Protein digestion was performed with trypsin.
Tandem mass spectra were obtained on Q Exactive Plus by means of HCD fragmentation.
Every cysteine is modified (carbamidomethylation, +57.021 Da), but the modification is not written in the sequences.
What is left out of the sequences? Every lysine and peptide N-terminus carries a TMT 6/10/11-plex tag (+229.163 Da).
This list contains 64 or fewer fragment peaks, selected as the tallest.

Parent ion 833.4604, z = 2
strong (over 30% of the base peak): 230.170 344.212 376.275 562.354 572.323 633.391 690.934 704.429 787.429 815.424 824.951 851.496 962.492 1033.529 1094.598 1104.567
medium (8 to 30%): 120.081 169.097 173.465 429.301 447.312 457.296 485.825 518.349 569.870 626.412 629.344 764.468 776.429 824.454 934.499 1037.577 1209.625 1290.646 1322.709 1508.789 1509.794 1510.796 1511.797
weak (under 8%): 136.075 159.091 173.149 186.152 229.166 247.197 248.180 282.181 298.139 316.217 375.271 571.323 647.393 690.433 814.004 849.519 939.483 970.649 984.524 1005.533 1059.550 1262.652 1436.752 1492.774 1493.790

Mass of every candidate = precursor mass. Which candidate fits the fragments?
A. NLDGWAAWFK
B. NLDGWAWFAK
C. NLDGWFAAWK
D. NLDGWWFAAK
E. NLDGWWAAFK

C (NLDGWFAAWK). For the b and y ions, the match counts are 12 for A, 13 for B, 18 for C, 14 for D and 12 for E.

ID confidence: confident, 99%
Interpreted peaks: 376.275 [y(1)] | 562.354 [y(2)] | 633.391 [y(3)] | 704.429 [y(4)] | 851.496 [y(5)] | 1037.577 [y(6)] | 1094.598 [y(7)] | 1209.625 [y(8)] | 1322.709 [y(9)] | 344.212 [b(1)] | 457.296 [b(2)] | 572.323 [b(3)] | 629.344 [b(4)] | 815.424 [b(5)] | 962.492 [b(6)] | 1033.529 [b(7)] | 1104.567 [b(8)] | 1290.646 [b(9)] | 316.217 [a(1)] | 429.301 [a(2)] | 787.429 [a(5)] | 934.499 [a(6)] | 1005.533 [a(7)] | 1262.652 [a(9)] | 824.454 [precursor-18^2+] | 824.951 [precursor-17^2+] | 120.081 [imm(F)] | 159.091 [imm(W)] | 230.170 [whole tag]